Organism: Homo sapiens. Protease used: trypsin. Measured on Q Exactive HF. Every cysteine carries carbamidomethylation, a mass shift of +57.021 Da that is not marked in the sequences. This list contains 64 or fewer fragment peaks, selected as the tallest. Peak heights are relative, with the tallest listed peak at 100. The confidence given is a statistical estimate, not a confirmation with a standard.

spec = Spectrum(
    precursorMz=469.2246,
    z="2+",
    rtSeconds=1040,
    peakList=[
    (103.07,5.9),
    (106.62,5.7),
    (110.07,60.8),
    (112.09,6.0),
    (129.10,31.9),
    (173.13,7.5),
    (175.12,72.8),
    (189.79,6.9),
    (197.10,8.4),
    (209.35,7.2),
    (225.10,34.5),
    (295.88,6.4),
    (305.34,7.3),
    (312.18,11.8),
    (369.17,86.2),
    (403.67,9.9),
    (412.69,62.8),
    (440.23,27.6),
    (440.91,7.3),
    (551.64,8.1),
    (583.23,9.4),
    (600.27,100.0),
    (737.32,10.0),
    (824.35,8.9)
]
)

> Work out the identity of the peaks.
y1 +R at 175.12 | y2 +H at 312.18 | y3 +Q at 440.23 | y4 +C at 600.27 | y5 +H at 737.32 | y5^2 at 369.17 | y6 +S at 824.35 | y6^2 at 412.69 | y4-NH3 at 583.23 | y6-H2O^2 at 403.67 | a2 at 173.13 | internal SH-CO at 197.10 | internal SH at 225.10 | Imm-H at 110.07 | Imm-R-NH3 at 112.09

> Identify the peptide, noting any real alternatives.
{"ISHCQHR": "99%"}

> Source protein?
Golgin subfamily A member 4 (GOLGA4, Q13439), residues 1250 to 1256.